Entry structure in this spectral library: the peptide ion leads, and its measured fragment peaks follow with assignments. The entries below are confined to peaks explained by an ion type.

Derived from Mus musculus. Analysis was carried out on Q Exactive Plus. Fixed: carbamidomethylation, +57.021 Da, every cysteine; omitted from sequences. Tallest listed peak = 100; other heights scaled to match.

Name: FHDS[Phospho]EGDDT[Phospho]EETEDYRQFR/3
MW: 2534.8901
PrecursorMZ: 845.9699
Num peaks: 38
175.118 13 y1
253.092 18 internal-HD
257.139 23 a2
285.133 100 b2
382.150 5 b3-H2O
385.207 46 y5++
400.160 27 b3
442.724 5 y6++
450.241 4 y3
469.180 9 b4-H3PO4
557.766 12 y8++
598.224 10 b5-H3PO4
622.285 9 y9++
686.807 16 y10++
728.325 19 y11-H3PO4++
752.385 4 y5-NH3
768.294 3 y11-H2O++
769.419 10 y5
770.275 5 b7-H3PO4
777.320 4 y11++
785.838 25 y12-H3PO4++
796.945 12 y18+++
813.310 58 precursor-H3PO4+++
834.818 6 y12++
868.261 4 b7
871.864 19 y14-H3PO4++
885.293 3 b8-H3PO4
920.854 9 y14++
936.381 10 y15-H3PO4++
983.278 4 b8
985.370 3 y15++
996.441 4 y7-NH3
1019.891 19 y16-H3PO4++
1066.306 4 b9-H3PO4
1077.393 26 y17-H3PO4++
1097.493 3 y8-NH3
1126.379 3 y17++
1669.511 3 b14-H3PO4
Assignment confidence: high

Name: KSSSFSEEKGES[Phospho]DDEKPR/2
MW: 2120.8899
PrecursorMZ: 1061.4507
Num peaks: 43
175.119 2 y1
272.171 12 y2
400.265 7 y3
511.298 2 y4-H2O
519.253 1 b5-H2O
529.309 12 y4
537.266 2 b5
644.336 8 y5
735.328 1 b7-H2O
753.339 3 b7
759.361 2 y6
828.379 3 y7-H3PO4
882.380 4 b8
904.909 2 y16-H3PO4++
905.396 1 y16-H3PO4++ isotope
926.358 1 y7
948.415 4 y17-H3PO4++
953.893 1 y16++
992.458 1 b9-H2O
1010.481 6 b9
1012.462 100 precursor-H3PO4++
1014.445 7 y9-H3PO4
1052.442 5 precursor-H2O++
1112.426 3 y9
1142.538 3 y10-H3PO4
1196.549 3 b11
1240.512 1 y10
1271.584 3 y11-H3PO4
1369.551 1 y11
1380.586 2 b13-H3PO4
1400.631 2 y12-H3PO4
1478.560 1 b13
1487.642 2 y13-H3PO4
1495.624 4 b14-H3PO4
1496.607 2 b14-H3PO4 isotope
1497.632 1 b14-H3PO4 2nd isotope
1593.603 2 b14
1594.587 2 b14 isotope
1624.648 2 b15-H3PO4
1634.728 1 y14-H3PO4
1752.751 3 b16-H3PO4
1753.776 2 b16-H3PO4 isotope
1850.760 2 b16
Assignment confidence: high

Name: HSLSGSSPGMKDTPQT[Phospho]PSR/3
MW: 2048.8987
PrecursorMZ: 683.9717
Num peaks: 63
155.081 5 internal-PG
175.118 23 y1
197.103 10 a2
207.087 5 b2-H2O
225.097 80 b2
226.118 4 internal-PQ
309.154 8 internal-TPQ-H2O
320.170 5 b3-H2O
327.164 4 internal-TPQ
338.181 12 b3
341.191 5 y3-H2O
345.175 4 internal-KDT
359.202 100 y3
383.167 6 y6++
407.202 6 b4-H2O
414.217 7 internal-PGMK
425.213 6 b4
442.240 15 y4-H3PO4
506.265 5 y9-H3PO4++
551.254 5 b6-H2O
555.249 5 y9++
569.261 6 b6
570.293 4 y5-H3PO4
583.762 11 b12-H2O++
592.770 15 b12++
630.292 8 internal-PGMKDT
634.288 12 b13-H2O++
638.287 18 b7-H2O
643.291 11 b13++
648.820 19 y12-H3PO4++
651.312 90 precursor-H3PO4+++
656.296 20 b7
657.310 15 b7 isotope
667.349 37 y6-H3PO4
668.364 7 y6-H3PO4 isotope
677.970 30 precursor-H2O+++
692.334 4 y13-H3PO4++
697.806 11 y12++
764.359 8 y15-H3PO4++
765.325 27 y6
768.398 25 y7-H3PO4
792.363 8 b9-H2O
797.368 13 b16-H3PO4++
807.878 19 y16-H3PO4++
810.372 24 b9
848.364 5 y7-H2O
856.867 7 y16++
864.420 27 y17-H3PO4++
866.377 16 y7
883.425 29 y8-H3PO4
907.936 31 y18-H3PO4++
913.412 20 y17++
923.397 9 b10-H2O
941.410 21 b10
947.914 5 y18-H2O++
948.416 6 y18-NH3++
956.923 15 y18++
981.397 20 y8
1011.517 13 y9-H3PO4
1109.496 6 y9
1285.578 5 b13
1296.629 8 y12-H3PO4
1394.620 4 y12
Assignment confidence: high